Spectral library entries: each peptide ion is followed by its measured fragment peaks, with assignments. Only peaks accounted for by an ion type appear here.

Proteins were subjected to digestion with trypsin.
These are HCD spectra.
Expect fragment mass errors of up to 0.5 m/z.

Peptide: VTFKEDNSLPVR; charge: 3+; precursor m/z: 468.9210
157.16 163 y1-H2O+
173.22 470 a2+
175.22 372 y1+
183.11 196 b2-H2O+
201.12 216 b2+
274.31 162 y2+
303.20 148 b5++
371.30 999 y3+
372.22 258 y3+ M+1
685.48 132 y6+
800.52 139 y7+
Est. probability: 0.99